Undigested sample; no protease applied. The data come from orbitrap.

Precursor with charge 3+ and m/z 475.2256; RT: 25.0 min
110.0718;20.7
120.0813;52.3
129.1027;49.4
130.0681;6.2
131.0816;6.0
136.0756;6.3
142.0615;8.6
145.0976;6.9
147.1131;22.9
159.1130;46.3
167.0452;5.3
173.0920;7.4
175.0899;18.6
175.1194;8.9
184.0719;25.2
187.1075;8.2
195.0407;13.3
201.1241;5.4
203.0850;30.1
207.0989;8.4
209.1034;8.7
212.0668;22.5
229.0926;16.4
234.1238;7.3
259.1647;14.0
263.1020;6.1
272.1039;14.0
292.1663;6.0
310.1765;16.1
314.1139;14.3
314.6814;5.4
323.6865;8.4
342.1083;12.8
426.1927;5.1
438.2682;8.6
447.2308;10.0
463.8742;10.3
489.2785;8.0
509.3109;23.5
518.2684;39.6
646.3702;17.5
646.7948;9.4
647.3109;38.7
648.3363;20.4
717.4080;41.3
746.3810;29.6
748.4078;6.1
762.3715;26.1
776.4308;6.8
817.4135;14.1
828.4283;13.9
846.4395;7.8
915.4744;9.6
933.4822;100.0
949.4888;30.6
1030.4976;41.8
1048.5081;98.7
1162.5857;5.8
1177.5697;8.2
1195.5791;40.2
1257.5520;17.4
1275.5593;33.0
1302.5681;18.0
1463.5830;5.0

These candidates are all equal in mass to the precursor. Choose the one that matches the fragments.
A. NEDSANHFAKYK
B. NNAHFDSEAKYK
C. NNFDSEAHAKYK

Select C (NNFDSEAHAKYK).

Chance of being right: 99%
Labelled peaks: {"imm. H": 110.0718, "imm. F": 120.0813, "y1-H2O": 129.1027, "imm. Y": 136.0756, "y1": 147.1131, "internal-AH": 209.1034, "b2-NH3": 212.0668, "b2": 229.0926, "internal-FD": 263.1020, "y2-H2O": 292.1663, "y2": 310.1765, "y5^2": 323.6865, "y3": 438.2682, "y4": 509.3109, "y5": 646.3702, "y11-NH3^2": 646.7948, "y6": 717.4080, "y7-H2O": 828.4283, "y7": 846.4395, "y8-H2O": 915.4744, "y8": 933.4822, "y9-H2O": 1030.4976, "y9": 1048.5081, "y10-H2O": 1177.5697, "y10": 1195.5791}